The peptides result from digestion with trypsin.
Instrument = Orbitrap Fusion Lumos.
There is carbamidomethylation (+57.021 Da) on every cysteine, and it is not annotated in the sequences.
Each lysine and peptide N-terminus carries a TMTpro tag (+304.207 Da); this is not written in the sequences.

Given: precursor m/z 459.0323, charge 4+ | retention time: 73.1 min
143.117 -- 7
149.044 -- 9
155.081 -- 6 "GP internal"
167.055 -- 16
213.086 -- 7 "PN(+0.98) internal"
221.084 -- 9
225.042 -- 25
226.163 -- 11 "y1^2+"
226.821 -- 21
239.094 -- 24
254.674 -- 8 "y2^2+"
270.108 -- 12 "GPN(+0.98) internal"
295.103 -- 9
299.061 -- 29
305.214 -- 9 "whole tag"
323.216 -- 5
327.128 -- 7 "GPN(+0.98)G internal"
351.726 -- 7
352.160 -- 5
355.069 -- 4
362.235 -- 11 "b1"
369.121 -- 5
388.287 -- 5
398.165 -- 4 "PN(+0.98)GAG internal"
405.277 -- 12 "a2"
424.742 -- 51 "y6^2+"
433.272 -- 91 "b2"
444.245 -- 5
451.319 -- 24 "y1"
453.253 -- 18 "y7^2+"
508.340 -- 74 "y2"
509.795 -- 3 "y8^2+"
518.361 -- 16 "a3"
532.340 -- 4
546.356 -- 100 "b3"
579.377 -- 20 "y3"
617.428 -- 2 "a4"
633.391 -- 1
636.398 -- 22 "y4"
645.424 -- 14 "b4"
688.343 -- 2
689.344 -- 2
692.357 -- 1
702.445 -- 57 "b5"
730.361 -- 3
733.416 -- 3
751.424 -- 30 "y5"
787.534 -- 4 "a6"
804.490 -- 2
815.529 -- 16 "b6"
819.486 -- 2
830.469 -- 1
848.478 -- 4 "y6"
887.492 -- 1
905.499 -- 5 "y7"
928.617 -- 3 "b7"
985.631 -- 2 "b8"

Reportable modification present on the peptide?
Yes, modified as follows: deamidation on N10.

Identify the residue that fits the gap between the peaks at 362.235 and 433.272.
Gap: 71.037 | Match: alanine (A) | Residue mass: 71.037

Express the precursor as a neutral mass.
With 1.00728 as the proton mass, (m/z − 1.00728) × 4 = 1832.100 Da.

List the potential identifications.
1) GAIVGIIGPN(+0.98)GAGK (confidence 99%)

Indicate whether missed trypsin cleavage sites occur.
None present.

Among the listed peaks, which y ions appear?
y1, y2, y3, y4, y5, y6, y7 and y8.

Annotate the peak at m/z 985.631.
m/z 985.631 is labelled b8, which refers to the first 8 residues (GAIVGIIG), charge 1+.